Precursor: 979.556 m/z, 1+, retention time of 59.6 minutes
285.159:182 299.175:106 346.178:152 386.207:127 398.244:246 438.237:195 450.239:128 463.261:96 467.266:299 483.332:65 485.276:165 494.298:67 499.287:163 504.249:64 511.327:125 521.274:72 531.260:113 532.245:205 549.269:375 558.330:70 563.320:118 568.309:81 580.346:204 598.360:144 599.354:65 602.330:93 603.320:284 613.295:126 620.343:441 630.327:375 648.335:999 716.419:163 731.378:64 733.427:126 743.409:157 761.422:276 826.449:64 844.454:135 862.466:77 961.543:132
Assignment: YSIGQVLTV
Reliability: 99%
Formula: C45H74N10O14 | Theoretical neutral mass: 978.5386 Da | Organism: Homo sapiens | Order taken from the database: Y1-Q5
Annotated peaks: int(GQV) = 285.159, int(IGQ) = 299.175, int(SIGQ) = 386.207, int(IGQV) = 398.244, a5 = 521.274, b5-H2O = 531.260, b5-NH3 = 532.245, b5 = 549.269, y6-H2O = 598.360, y6-NH3 = 599.354, a6 = 620.343, b6-H2O = 630.327, b6 = 648.335, a7 = 733.427, b7-H2O = 743.409, b7 = 761.422, b8-H2O = 844.454, b8 = 862.466, parent-H2O = 961.543

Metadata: Origin (species): Homo sapiens. The sample: material: pancreatic islets; clinical group: non-diabetic donor; treatment: none (untreated); extract: HLA class I-bound peptides (W6/32 immunoprecipitation). A protease was not used on the sample before the peptides were measured. Instrument = timsTOF SCP.